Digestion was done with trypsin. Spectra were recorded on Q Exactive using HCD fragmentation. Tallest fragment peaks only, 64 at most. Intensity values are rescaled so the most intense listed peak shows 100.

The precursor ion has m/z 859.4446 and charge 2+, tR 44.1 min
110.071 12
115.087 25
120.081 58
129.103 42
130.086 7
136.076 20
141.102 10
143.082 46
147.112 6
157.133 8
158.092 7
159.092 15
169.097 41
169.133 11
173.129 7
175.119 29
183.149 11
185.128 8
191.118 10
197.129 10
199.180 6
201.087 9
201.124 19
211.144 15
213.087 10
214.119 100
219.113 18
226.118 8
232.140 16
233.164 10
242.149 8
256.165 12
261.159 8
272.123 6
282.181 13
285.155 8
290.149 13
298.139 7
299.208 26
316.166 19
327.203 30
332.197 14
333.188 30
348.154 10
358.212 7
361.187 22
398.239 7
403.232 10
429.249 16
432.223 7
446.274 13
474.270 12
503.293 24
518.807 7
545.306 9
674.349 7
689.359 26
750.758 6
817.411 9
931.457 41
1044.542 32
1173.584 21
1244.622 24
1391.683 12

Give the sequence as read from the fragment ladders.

The precursor m/z of 859.4446 at charge 2+ translates to a neutral mass of 1716.875 Da.

In the y series, reading runs from the C-terminus and begins at water plus a proton (19.018):
y1 175.119: +156.101 = R
y2 232.140: +57.021 = G
y3 333.188: +101.048 = T
y4 446.274: +113.086 = L/I
y5 503.293: +57.019 = G
y ion 689.359: +186.066 = a gap (could be W, or A + D, or E + G, in either order)
y ion 817.411: +128.052 = Q
y ion 931.457: +114.046 = N
y ion 1044.542: +113.085 = L/I
y ion 1173.584: +129.042 = E
y ion 1244.622: +71.038 = A
y ion 1391.683: +147.061 = F
What is left from the last y ion to MH+: 326.20 = a stretch of undetermined residues

Reading the b ions from the N-terminus, with a proton (1.007) as the start:
b2 143.082: +142.075 = possibly A + A
b3 214.119: +71.037 = A
b4 327.203: +113.084 = L/I
b5 474.270: +147.067 = F
b6 545.306: +71.036 = A
b7 674.349: +129.043 = E

These steps get as far as <142.075>ALFAELNQ<186.066>GLTGR, leaving the gaps open. Leu and Ile weigh the same, so both are written L.

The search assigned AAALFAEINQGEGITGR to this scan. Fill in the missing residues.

AA weighs 142.074, for the gap of 142.075.
GE weighs 186.064, for the gap of 186.066.
Its calculated mass is 1716.879 Da, and the precursor gives 1716.875.

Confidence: firm
Peaks accounted for: 214.12 b3+ | 120.08 immonium F | 143.08 b2+ | 931.46 y9+ | 1044.54 y10+ | 333.19 y3+ | 327.20 b4+ | 175.12 y1+ | 689.36 y7+ | 299.21 a4+ | 115.09 a2+ | 1244.62 y12+ | 503.29 y5+ | 1173.58 y11+ | 219.11 int FA | 429.25 y4-NH3+ | 232.14 y2+ | 332.20 int ALF | 446.27 y4+ | 256.17 int AAL | 1391.68 y13+ | 474.27 b5+ | 233.16 int LF-CO | 191.12 int FA-CO | 348.15 int FAE | 403.23 int AALF | 545.31 b6+ | 201.09 int AE | 817.41 y8+ | 157.13 int AL-CO | 261.16 int LF | 185.13 int AL | 674.35 b7+ | 158.09 y1-NH3+